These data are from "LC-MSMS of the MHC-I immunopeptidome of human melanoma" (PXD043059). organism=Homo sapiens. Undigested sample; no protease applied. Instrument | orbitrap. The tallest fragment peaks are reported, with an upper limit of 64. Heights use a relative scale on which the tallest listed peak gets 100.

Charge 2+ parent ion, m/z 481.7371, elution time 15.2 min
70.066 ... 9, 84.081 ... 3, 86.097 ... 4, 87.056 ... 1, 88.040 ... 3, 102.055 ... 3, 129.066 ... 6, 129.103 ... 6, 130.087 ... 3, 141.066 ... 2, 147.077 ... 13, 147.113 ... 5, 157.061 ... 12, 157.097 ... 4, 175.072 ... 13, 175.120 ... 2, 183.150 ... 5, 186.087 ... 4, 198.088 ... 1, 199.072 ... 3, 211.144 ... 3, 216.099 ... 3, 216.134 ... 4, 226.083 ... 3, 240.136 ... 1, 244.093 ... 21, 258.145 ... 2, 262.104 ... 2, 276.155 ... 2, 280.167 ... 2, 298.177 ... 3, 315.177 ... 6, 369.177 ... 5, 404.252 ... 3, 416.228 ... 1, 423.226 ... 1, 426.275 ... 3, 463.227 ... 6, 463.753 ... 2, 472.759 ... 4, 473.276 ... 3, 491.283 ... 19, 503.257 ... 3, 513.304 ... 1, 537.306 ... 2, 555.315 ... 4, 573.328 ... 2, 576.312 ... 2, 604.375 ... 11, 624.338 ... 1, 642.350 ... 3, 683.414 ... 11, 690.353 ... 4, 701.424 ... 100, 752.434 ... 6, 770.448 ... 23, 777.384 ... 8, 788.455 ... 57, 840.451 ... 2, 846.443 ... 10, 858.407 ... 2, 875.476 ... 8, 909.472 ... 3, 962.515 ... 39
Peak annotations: y1 +R (175.120) | y4 +SNS (463.227) | y5 +I (576.312) | y6 +N (690.353) | y7 +S (777.384) | b2 +NA (186.087) | a1 (87.056) | L/I immonium (86.097)
ID: NASNISNSR (0.90)
Mods: none
Formula: C36H63N15O16
Bond coverage: 5 of 8
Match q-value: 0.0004
Taxon: Homo sapiens
Looks chimeric with: SSSPISKEK [z=2] - y1 (147.113) | b2 (175.072) | b3 (262.104) | y2 (276.155) | y3 (404.252) | y4 (491.283) | y6 (701.424) | y7 (788.455)